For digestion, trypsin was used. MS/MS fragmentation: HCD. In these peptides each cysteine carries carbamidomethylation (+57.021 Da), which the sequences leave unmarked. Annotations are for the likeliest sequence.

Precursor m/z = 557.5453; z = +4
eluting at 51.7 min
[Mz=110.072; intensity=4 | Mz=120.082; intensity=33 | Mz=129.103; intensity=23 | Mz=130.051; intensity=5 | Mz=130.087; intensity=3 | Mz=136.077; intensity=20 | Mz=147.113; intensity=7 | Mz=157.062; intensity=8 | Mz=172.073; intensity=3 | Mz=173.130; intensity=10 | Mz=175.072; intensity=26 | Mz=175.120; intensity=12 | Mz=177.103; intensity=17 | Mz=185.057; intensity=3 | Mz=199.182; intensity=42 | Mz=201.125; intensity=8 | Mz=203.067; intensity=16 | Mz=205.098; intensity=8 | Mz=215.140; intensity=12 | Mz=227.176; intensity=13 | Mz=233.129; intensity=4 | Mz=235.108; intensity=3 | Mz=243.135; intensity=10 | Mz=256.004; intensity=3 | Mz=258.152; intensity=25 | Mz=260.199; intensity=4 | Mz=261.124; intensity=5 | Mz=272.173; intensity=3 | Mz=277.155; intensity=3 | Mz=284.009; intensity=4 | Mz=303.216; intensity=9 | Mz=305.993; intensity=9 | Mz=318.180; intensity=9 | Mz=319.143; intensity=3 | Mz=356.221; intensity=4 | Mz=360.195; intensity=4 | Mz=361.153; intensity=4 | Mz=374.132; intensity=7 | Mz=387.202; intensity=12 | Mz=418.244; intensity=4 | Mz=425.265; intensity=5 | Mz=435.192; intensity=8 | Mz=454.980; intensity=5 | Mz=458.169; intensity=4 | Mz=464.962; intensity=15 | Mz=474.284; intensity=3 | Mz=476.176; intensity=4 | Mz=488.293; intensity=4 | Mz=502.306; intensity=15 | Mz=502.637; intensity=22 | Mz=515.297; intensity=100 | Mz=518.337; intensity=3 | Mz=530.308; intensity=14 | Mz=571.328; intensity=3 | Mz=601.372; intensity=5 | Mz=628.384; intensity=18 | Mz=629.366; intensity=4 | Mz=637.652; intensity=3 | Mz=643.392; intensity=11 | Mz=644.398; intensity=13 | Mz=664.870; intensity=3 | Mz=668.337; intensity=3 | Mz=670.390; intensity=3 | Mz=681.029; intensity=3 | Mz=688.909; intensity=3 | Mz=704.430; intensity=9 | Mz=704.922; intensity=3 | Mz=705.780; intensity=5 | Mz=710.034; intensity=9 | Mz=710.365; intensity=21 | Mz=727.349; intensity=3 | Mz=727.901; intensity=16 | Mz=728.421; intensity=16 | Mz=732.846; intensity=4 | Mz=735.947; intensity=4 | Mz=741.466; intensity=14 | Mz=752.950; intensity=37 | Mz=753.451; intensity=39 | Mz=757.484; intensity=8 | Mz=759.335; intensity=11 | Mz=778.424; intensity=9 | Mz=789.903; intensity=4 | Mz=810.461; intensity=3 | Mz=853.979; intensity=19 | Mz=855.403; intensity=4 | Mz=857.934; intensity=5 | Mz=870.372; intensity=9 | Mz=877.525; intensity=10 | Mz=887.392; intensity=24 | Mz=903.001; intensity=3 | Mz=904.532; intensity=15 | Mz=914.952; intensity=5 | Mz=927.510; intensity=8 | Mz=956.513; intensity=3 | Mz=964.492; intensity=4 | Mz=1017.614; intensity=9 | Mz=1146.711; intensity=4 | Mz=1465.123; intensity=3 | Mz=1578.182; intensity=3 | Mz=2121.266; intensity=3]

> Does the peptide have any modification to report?
Modifications to report: none.

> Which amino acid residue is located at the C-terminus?
Lysine, symbol K.

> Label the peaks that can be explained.
y1 147.113, y2 303.216, y3 418.244, y4 515.297, y4²⁺ 258.152, y5 628.384, y6 741.466, y7 904.532, y8 1017.614, y11²⁺ 704.430, y12²⁺ 752.950, y12³⁺ 502.306, y13²⁺ 810.461, y14²⁺ 853.979, y15²⁺ 927.510, b2 203.067, b4 374.132, y1-H2O 129.103, y1-NH3 130.087, b2-H2O 185.057, a2 175.072, int(NGF) 319.143, int(PYV) 360.195, int(PYVK) 488.293, int(KIYL) 518.337, int(PYVKI) 601.372, imm F 120.082, imm Y 136.077, y12³⁺ isotope 502.637, y12²⁺ isotope 753.451

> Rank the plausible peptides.
#1 DSNGFSDPYVKIYLLPDRK (prob. 99%)

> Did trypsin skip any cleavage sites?
Missed cleavages: 2; C-terminal to K11 and R18.

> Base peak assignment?
m/z 515.297 is assigned as y4, that is, the last 4 residues (PDRK), charge 1+.

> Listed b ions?
b2 and b4.